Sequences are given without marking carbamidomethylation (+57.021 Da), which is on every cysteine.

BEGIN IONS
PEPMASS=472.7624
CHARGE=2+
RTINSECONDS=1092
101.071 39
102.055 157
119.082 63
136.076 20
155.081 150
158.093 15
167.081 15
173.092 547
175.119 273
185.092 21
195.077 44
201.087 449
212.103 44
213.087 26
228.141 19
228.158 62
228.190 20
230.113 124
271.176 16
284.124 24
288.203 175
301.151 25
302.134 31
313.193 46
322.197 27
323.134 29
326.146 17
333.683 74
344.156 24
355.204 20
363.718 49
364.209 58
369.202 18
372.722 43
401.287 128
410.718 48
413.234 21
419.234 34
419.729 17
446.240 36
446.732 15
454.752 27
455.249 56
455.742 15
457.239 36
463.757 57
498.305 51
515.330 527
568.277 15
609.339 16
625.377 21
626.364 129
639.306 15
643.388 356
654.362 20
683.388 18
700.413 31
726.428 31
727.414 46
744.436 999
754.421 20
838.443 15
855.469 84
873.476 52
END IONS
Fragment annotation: y1 at 175.119, y2 at 288.203, y3 at 401.287, y4 at 515.330, y5 at 643.388, y5^2 at 322.197, y6 at 744.436, y6^2 at 372.722, y7 at 873.476, b2 at 201.087, b3 at 302.134, y1-NH3 at 158.093, y2-NH3 at 271.176, y4-NH3 at 498.305, y5-NH3 at 626.364, y6-H2O at 726.428, y6-NH3 at 727.414, y6-H2O^2 at 363.718, y6-NH3^2 at 364.209, y7-H2O at 855.469, b3-H2O at 284.124, b6-H2O at 639.306, a2 at 173.092, precursor-H2O^2 at 463.757, internal TQ-H2O at 212.103, internal TQ at 230.113, internal TQN-H2O at 326.146, internal TQN at 344.156, internal TQNL at 457.239, immonium Q at 101.071, immonium E at 102.055
Call: AETQNLIR
Posterior probability: 99%
Other contenders: none
Modifications: none
Elemental formula: C39H69N13O14
Mass error: +1.6 ppm
Explained intensity: 81%
Bond coverage: 7 of 7
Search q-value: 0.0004
From protein: Sperm equatorial segment protein 1 (SPESP1, A0A3Q2HFA8)
Protein positions: 332-339
Protein's organism: Equus caballus
Precursor neutral mass: 943.510 Da
Order not shown by the fragments: none

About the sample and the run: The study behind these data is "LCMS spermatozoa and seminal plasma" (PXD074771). The sample originates from Equus caballus. Sample details: material: spermatozoa (semen pellet). The protease used was trypsin. Instrument: Q Exactive HF, HCD.